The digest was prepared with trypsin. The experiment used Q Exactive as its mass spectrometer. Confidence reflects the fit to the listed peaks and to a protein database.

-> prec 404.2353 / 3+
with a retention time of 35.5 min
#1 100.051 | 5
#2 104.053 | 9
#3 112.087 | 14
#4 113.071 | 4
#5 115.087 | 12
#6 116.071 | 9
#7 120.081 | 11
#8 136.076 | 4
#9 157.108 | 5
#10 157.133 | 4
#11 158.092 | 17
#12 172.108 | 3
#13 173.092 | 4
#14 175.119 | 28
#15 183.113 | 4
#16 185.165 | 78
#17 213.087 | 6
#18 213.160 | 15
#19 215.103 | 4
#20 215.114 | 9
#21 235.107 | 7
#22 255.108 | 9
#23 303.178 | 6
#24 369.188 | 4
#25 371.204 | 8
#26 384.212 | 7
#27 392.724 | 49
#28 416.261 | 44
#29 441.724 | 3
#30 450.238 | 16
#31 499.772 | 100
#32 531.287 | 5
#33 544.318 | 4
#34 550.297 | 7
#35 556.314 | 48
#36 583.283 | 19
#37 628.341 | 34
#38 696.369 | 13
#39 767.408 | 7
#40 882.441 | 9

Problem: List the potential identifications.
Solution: VLVDRPDLAGR (very strong, 99%)

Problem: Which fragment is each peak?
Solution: immonium R-17 112.09, y1-18 157.11, y1-17 158.09, y1 175.12, a2 185.17, int(PD) 213.09, b2 213.16, int(VD) 215.10, y2-17 215.11, y3 303.18, int(DRP) 369.19, int(VDR) 371.20, y7-17^2 384.21, y7^2 392.72, y4 416.26, y8-17^2 441.72, y8^2 450.24, y9^2 499.77, y5 531.29, y10^2 556.31, y6 628.34, y7-17 767.41, y8-17 882.44

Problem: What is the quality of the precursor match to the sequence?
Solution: Calculated m/z 404.2349 implies an error of +0.9 ppm.

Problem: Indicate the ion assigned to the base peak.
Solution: Ion: y9^2. m/z: 499.772. Corresponds to the last 9 residues (VDRPDLAGR), charge 2+.